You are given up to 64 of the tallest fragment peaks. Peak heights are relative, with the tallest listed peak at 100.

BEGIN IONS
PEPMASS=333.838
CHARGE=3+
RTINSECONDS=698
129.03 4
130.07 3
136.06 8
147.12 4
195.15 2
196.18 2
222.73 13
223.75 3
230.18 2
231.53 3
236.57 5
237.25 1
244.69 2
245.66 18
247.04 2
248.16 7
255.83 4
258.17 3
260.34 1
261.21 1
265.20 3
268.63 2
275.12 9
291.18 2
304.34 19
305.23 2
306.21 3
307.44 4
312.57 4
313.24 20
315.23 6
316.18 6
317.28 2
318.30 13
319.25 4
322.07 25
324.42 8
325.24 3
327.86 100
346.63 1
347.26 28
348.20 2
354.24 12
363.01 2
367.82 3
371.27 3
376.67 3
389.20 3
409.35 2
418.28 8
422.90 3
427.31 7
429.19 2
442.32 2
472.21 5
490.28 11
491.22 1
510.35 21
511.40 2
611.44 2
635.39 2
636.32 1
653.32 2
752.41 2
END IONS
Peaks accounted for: y(1) (147.12), y(2) (248.16), y(3) (347.26), y(4) (510.35), y(4)(2+) (255.83), y(5)(2+) (306.21), b(2) (275.12), b(3) (389.20), b(4) (490.28), b(4)(2+) (245.66), b(5) (653.32), b(6) (752.41), b(6)(2+) (376.67), b(7)(2+) (427.31), y(6)-18(2+) (354.24), b(3)-18 (371.27), b(4)-18 (472.21), b(5)-18(2+) (318.30), parent-18(3+) (327.86), imm. Y (136.06), b(4) iso1 (491.22), y(4) iso1 (511.40)
Best candidate: HHNTYVTK [secure]
Mods: none
Elemental formula: C44H66N14O13
Intensity explained: 59%
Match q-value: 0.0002
Measured neutral mass: 998.492 Da
Stretches of unproven order: none

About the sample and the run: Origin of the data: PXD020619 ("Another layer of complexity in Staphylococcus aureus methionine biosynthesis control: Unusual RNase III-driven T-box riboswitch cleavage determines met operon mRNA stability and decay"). The analysed material came from Staphylococcus aureus subsp. aureus str. Newman. The digest was prepared with trypsin. Peptide fragmentation: CID. Fragment masses are of low resolution, good to about 0.5 m/z.